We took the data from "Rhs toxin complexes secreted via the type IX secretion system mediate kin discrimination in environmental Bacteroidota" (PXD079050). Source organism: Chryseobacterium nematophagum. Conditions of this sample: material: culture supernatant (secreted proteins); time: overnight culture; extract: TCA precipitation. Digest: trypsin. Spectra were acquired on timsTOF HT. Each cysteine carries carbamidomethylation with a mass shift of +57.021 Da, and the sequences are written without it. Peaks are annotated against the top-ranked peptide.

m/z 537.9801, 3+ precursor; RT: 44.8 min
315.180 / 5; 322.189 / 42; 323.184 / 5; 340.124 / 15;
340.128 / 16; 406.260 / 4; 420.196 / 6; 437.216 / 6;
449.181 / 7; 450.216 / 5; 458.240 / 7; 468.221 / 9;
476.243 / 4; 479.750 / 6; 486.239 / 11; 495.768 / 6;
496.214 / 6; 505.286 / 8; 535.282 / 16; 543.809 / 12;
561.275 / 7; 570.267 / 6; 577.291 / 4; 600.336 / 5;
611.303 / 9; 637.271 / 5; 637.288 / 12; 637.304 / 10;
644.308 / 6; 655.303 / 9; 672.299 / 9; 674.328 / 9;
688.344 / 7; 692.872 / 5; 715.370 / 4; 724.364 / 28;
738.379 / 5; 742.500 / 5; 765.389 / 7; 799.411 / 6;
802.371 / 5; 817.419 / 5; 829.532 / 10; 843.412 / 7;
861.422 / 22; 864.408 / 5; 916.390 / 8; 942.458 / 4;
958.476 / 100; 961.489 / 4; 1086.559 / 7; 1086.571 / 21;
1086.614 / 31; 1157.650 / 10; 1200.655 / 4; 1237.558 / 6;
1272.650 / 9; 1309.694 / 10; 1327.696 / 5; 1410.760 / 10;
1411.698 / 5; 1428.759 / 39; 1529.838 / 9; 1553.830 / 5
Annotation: y7 = 742.500, y8 +S = 829.532, y10 +PC = 1086.614, y10++ = 543.809, y11 +A = 1157.650, y12 +D = 1272.650, b13 = 1309.694, y8-H2O++ = 406.260, b7-H2O = 765.389
Leading candidate: LLIDAPCSGLGVLKR, probability 0.90
Modifications: only the fixed ones | Molecular formula: C71H126N20O20S | Error: +0.4 ppm | Matched intensity: 14% | Backbone bonds with an ion: 6 of 14 | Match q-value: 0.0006 | Precursor neutral mass: 1610.918 Da